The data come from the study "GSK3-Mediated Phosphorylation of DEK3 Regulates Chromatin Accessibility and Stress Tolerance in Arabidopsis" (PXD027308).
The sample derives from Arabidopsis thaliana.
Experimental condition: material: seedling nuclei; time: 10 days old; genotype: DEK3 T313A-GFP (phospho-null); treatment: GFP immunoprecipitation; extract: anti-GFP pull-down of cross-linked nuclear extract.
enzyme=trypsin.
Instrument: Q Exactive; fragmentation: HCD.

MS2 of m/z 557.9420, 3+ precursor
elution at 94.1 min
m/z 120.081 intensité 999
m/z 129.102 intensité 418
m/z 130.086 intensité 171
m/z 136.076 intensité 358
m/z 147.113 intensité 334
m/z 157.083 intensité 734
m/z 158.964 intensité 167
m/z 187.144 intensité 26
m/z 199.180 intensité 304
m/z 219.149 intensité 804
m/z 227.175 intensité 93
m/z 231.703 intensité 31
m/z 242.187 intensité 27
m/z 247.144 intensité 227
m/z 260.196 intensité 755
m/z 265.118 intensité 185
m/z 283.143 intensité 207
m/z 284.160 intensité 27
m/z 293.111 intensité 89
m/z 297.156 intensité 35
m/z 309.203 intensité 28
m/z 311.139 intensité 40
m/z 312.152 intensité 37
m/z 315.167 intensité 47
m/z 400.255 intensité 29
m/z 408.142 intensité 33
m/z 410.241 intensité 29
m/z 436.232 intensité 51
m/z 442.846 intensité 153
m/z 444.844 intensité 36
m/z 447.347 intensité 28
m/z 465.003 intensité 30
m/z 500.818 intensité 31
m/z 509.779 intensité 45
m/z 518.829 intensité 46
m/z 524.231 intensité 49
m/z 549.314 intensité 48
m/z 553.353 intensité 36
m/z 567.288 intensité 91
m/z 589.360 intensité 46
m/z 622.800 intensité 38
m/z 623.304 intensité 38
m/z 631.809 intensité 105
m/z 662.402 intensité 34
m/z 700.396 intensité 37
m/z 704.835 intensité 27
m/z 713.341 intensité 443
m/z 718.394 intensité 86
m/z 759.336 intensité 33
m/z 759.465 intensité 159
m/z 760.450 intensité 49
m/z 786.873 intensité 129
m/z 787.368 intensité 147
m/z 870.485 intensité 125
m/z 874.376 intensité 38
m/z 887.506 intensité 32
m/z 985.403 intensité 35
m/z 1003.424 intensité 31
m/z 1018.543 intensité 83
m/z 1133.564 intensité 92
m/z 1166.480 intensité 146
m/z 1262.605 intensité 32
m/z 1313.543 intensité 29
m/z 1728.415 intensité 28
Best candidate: VFYEDGDKETLDLK
Conf.: 99%
Modified residues: none
Formula: C75H114N16O27
Monoisotopic mass: 1670.8039 Da
Share of listed intensity explained: 68%
Assigned peaks:
120.081 → imm(F)
129.102 → y1-18
130.086 → y1-17
136.076 → imm(Y)
147.113 → y1
219.149 → a2
242.187 → y2-18
247.144 → b2
260.196 → y2
265.118 → internal-YE-28
283.143 → internal-FY-28
293.111 → internal-YE
311.139 → internal-FY
408.142 → internal-YED
509.779 → y9(2+)
567.288 → y10(2+)
589.360 → y5
622.800 → y11-18(2+)
623.304 → y11-17(2+)
631.809 → y11(2+)
700.396 → y6-18
704.835 → y12-17(2+)
713.341 → y12(2+)
718.394 → y6
786.873 → y13(2+)
787.368 → y13(2+)+i
1018.543 → y9
1133.564 → y10
1262.605 → y11